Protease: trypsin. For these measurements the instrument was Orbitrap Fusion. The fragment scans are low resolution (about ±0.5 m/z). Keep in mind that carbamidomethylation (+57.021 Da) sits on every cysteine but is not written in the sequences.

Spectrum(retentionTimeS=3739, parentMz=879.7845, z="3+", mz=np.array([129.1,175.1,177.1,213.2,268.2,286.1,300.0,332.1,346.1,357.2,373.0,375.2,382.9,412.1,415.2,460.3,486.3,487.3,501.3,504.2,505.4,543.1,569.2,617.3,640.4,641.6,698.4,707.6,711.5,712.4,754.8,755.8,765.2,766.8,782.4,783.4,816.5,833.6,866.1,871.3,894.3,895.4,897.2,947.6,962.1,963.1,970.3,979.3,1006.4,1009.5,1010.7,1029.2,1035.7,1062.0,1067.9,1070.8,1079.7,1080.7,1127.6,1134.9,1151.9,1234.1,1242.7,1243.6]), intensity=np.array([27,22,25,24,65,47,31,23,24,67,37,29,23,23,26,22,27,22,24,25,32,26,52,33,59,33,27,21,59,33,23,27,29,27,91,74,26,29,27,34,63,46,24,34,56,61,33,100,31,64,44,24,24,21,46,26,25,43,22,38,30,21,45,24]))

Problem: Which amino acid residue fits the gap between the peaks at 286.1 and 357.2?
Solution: The spacing of 71.1 matches alanine (A), whose residue mass is 71.0.

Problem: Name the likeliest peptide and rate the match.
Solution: {"ATIAFLGLGHM[+15.9949]GGPM[+15.9949]AANLAAAGHTVR": "almost certain, 99%"}

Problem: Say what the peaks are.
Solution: 175.1 = y1; 375.2 = y3; 569.2 = y5; 640.4 = y6; 711.5 = y7; 782.4 = y8; 1009.5 = y10; 505.4 = y10^2+; 1080.7 = y11; 698.4 = y14^2+; 755.8 = y16^2+; 1067.9 = y22^2+; 286.1 = b3; 357.2 = b4; 617.3 = b6; 1242.7 = b13; 268.2 = b3-H2O; 486.3 = b5-H2O; 504.2 = b5 or y16^3+; 816.5 = a9 or y25-H2O^3+; 712.4 = y7 13C; 1010.7 = y10 13C; 1243.6 = b13 13C

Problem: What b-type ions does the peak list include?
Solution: b3, b4, b6 and b13.